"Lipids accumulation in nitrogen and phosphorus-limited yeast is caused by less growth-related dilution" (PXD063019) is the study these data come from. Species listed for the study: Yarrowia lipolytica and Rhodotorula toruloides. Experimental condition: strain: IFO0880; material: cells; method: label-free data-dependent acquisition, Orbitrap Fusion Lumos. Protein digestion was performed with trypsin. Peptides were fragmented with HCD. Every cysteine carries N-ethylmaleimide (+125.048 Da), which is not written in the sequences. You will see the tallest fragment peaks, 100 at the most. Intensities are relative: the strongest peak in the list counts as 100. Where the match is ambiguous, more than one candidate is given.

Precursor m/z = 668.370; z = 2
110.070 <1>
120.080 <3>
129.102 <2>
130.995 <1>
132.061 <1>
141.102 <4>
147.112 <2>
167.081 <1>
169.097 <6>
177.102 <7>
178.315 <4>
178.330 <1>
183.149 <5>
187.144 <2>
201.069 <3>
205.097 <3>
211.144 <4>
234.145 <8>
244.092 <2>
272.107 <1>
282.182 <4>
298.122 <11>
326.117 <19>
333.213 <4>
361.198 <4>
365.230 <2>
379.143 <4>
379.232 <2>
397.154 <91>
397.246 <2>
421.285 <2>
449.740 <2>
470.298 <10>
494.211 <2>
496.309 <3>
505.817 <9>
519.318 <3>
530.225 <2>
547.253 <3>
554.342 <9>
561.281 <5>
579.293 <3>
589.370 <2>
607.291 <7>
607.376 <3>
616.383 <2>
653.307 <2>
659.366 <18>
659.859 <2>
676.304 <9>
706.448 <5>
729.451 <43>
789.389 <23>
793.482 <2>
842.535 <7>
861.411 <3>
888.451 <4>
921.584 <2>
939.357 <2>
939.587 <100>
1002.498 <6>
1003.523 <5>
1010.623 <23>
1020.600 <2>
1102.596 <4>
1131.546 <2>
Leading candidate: CPAPLPLSVVSK
Probability correct: 99%
Mods: only the fixed ones; Intensity explained: 79%; Cleavages seen: 9 of 11; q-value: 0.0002; Residues whose order the peaks leave open: P6-L7, S8-V9
Identified fragments:
147.112: y(1)
234.145: y(2)
333.213: y(3)
519.318: y(5)
729.451: y(7)
365.230: y(7)++
842.535: y(8)
939.587: y(9)
470.298: y(9)++
1010.623: y(10)
505.817: y(10)++
554.342: y(11)++
326.117: b(2)
397.154: b(3)
494.211: b(4)
607.291: b(5)
1003.523: b(9)
1102.596: b(10)
129.102: y(1)-H2O
921.584: y(9)-H2O
379.143: b(3)-H2O
201.069: a(1)
298.122: a(2)
579.293: a(5)
659.366: parent-H2O++
659.859: parent-NH3++
141.102: internal PA-CO
169.097: internal PA
183.149: internal PL-CO
211.144: internal PL
282.182: internal APL
379.232: internal PAPL
397.246: internal PLSV
589.370: internal PAPLPL
Probably co-isolated: GFENVLDAEWR (2+), giving b(2) 205.097, y(2) 361.198, b(5) 547.253, y(4) 561.281, y(5) 676.304, y(6) 789.389, y(7) 888.451, y(8) 1002.498, y(9) 1131.546